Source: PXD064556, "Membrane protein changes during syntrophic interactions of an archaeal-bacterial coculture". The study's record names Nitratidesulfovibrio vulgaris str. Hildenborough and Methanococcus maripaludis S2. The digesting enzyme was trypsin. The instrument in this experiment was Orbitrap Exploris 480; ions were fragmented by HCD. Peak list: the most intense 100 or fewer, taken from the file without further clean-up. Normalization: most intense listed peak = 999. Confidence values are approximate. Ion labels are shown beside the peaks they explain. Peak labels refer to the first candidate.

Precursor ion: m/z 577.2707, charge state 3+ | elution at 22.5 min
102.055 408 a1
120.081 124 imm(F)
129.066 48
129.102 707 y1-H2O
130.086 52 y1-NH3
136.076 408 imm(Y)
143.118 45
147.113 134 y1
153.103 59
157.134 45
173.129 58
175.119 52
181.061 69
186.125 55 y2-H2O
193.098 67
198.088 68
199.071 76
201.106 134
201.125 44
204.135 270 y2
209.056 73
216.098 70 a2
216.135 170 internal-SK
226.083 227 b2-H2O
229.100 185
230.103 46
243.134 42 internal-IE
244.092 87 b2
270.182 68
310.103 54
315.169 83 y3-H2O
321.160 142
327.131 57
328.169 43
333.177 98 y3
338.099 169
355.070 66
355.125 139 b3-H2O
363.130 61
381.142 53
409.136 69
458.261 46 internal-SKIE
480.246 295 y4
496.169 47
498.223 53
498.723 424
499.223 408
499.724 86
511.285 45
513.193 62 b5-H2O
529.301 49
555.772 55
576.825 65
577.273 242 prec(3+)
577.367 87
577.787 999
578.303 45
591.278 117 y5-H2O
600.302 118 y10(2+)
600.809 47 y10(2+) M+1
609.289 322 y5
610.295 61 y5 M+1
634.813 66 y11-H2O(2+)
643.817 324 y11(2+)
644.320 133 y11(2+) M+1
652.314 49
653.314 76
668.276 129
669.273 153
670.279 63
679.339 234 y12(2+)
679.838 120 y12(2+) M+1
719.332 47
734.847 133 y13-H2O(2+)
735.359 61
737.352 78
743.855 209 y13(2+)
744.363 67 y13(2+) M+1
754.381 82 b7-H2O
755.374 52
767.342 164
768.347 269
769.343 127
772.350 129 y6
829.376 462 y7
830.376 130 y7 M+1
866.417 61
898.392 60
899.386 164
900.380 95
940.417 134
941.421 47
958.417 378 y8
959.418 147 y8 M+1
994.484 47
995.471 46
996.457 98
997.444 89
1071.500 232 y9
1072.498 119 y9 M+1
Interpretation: ENEASKIEGYEFEGK (near certain)
Molecular formula: C75H112N18O29 | Calculated mass: 1728.7843 Da | Matched intensity: 54% | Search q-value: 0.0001 | Protein match: Type-2 serine--tRNA ligase (serS, O30520) | Location: 42-56 | Protein's organism: Methanococcus maripaludis